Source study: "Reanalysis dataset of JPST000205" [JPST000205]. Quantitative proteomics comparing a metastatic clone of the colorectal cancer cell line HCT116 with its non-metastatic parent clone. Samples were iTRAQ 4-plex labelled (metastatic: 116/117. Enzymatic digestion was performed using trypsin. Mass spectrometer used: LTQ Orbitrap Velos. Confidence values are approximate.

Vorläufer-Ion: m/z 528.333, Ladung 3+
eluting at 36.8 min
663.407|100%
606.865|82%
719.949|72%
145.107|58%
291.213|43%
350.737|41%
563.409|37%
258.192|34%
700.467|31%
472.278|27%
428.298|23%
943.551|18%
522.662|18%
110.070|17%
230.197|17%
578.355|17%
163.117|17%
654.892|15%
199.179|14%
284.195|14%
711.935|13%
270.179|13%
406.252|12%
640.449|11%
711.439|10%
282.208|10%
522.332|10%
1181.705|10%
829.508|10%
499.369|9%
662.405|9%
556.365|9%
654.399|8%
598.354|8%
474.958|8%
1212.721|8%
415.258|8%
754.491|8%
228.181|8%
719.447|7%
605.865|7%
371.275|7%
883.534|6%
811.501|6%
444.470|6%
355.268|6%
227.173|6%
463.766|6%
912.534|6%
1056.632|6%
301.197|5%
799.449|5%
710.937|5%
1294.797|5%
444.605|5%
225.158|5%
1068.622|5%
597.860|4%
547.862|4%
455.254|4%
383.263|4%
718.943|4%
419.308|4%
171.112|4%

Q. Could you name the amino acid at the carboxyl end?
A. K, lysine.

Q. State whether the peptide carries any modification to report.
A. Yes, list an iTRAQ 4-plex tag on the N-terminus, an iTRAQ 4-plex tag on K9 and an iTRAQ 4-plex tag on K10.

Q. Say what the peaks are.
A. 110.070 imm H, 145.107 whole tag, 171.112 int(IG), 230.197 a1, 258.192 b1, 270.179 int(IGV), 282.208 y2++, 291.213 y1, 350.737 y3++, 371.275 b2, 383.263 int(IGVI), 406.252 y4-H2O++, 415.258 y4++, 428.298 b3, 463.766 y5-NH3++, 472.278 y5++, 522.332 p-H2O+++, 522.662 p-NH3+++, 563.409 y2, 578.355 y7++, 597.860 y8-H2O++, 598.354 y8-NH3++, 606.865 y8++, 640.449 b5, 654.399 y9-H2O++, 654.892 y9-NH3++, 663.407 y9++, 700.467 y3, 754.491 b6, 811.501 y4-H2O, 829.508 y4, 883.534 b7, 943.551 y5, 1056.632 y6, 1212.721 y8

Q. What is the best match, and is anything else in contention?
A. [iTRAQ4plex]-IIGVINEHK[iTRAQ4plex]K[iTRAQ4plex], probability 0.90

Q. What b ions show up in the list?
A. b1, b2, b3, b5, b6 and b7.

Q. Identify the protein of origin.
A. ATP-dependent RNA helicase DHX29 (DHX29, Q7Z478), residues 98 to 107.